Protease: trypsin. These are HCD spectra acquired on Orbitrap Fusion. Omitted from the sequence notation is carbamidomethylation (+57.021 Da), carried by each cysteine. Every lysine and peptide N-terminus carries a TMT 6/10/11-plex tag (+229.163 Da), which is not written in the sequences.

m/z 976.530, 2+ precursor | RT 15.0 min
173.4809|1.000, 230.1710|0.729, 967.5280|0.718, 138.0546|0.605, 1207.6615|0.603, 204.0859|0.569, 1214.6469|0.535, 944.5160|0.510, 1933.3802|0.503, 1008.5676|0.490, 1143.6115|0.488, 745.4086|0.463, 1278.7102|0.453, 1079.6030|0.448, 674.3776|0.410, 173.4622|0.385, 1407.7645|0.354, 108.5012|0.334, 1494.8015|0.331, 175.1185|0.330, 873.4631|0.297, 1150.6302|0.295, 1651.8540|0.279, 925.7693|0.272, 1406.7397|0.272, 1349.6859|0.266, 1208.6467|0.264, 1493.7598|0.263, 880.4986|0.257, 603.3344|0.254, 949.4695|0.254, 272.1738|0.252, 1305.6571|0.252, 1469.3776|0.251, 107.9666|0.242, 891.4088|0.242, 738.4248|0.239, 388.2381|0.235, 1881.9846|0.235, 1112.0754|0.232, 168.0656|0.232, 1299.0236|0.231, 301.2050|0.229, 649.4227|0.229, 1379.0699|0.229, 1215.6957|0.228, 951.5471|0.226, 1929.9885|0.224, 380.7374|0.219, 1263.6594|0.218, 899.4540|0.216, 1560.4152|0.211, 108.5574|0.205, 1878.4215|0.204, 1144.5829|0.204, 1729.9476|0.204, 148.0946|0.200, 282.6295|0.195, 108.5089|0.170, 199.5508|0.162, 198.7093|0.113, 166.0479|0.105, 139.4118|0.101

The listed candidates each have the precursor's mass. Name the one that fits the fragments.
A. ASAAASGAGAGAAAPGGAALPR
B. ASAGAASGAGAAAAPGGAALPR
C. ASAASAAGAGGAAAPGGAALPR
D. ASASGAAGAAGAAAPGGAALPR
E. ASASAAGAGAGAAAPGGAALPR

Final answer: D, ASASGAAGAAGAAAPGGAALPR.

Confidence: almost certain, 99%
Explained peaks:
230.1710 → whole tag
967.5280 → prec-H2O^2
1207.6615 → y15
1214.6469 → b14
944.5160 → b10
1008.5676 → y12
1143.6115 → b13
745.4086 → b7
1278.7102 → y16
1079.6030 → y13
674.3776 → b6
175.1185 → y1
873.4631 → b9
1150.6302 → y14
1651.8540 → y21
1406.7397 → y18
1493.7598 → y19
880.4986 → y10
603.3344 → b5
272.1738 → y2
738.4248 → y8
388.2381 → b2
301.2050 → b1
951.5471 → y11